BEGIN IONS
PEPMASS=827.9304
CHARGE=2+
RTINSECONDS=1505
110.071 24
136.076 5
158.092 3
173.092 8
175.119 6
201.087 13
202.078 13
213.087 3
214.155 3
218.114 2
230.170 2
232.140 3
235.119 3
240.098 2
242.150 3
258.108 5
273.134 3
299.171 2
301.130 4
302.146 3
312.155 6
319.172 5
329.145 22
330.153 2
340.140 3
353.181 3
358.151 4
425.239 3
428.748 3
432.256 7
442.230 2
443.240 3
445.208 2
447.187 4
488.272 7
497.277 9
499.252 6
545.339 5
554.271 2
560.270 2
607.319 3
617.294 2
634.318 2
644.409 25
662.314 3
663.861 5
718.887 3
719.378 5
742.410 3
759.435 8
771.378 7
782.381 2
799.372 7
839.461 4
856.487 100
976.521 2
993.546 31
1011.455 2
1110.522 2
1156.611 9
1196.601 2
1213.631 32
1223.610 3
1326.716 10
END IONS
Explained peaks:
110.071,Imm-H
136.076,Imm-Y
158.092,y1-NH3
173.092,a2
175.119,y1
201.087,b2
213.087,int(PD)
214.155,int(QL-CO)
232.140,y2
235.119,int(HP)
240.098,int(EQ-H2O)
242.150,int(QL)
258.108,int(EQ)
273.134,int(YH-CO)
299.171,int(QLG)
301.130,int(YH)
302.146,y3-NH3
312.155,int(PDV)
319.172,y3
329.145,b3
358.151,int(GYH)
425.239,int(PDVI)
428.748,y8++
432.256,y4
442.230,b4
488.272,y9-H2O++
497.277,y9++
499.252,b5
545.339,y5
607.319,y11++
634.318,a6
644.409,y6
662.314,b6
663.861,y12++
718.887,y13-H2O++
719.378,y13-NH3++
742.410,y7-NH3
759.435,y7
771.378,a7
799.372,b7
839.461,y8-NH3
856.487,y8
976.521,y9-NH3
993.546,y9
1011.455,b9
1110.522,b10
1156.611,y10
1196.601,y11-NH3
1213.631,y11
1223.610,b11
1326.716,y12
Match: AEQLGYHPDVILSGR [confident, 99%]
PTMs: none; Chemical formula: C73H115N21O23; Precursor mass error: -0.7 ppm; Share of listed intensity explained: 91%; Measured neutral mass: 1653.846 Da; Residues whose order the peaks leave open: A1-E2

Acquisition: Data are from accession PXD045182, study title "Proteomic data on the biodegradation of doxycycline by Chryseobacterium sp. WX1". Taxon: Chryseobacterium sp. P567. Experimental condition: strain: WX1; material: cells; time: 24 h; medium: doxycycline degradation medium. Proteolysis was carried out with trypsin. Instrument: Orbitrap Exploris 480, HCD.